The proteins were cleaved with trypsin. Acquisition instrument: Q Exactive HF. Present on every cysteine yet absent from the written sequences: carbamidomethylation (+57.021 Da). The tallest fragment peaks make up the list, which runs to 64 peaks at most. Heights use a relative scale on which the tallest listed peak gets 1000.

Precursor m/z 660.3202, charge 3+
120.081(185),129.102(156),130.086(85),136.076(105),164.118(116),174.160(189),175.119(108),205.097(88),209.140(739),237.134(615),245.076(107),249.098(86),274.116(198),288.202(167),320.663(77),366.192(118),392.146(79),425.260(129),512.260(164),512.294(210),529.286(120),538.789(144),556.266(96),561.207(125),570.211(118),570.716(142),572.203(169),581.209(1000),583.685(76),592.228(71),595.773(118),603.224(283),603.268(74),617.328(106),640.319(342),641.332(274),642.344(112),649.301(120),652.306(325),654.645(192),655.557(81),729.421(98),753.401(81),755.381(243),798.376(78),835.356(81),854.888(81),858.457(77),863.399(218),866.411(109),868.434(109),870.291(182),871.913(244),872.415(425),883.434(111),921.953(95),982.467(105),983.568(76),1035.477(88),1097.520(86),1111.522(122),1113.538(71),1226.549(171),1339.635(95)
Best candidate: HVFGAQLDNNQNESHRL
Chance of being right: 0.99
Modified residues: none; Chemical formula: C83H127N29O28; Precursor mass error: -0.9 ppm; Share of listed intensity explained: 51%; Cleavages seen: 13 of 16; From protein: Cell cycle protein GpsB (gpsB, Q88W95); Residues: 97-113
Identified fragments: y(2) +RL (288.202), y(3) +H (425.260), y(4) +S (512.294), y(5) +E (641.332), y(6) +N (755.381), y(7) +Q (883.434), y(9) +NN (1111.522), y(9)²⁺ (556.266), y(10) +D (1226.549), y(11) +L (1339.635), y(14)²⁺ +GAQ (798.376), y(15)²⁺ +F (871.913), b(2) +HV (237.134), b(5) +FGA (512.260), b(6) +Q (640.319), b(6)²⁺ (320.663), b(7) +L (753.401), b(8) +D (868.434), b(9) +N (982.467), y(7)-NH3 (866.411), y(15)-NH3²⁺ (863.399), b(3)-H2O (366.192), a(2) (209.140), p-NH3³⁺ (654.645), FG internal (205.097), immonium F (120.081), y(15)²⁺ 13C (872.415)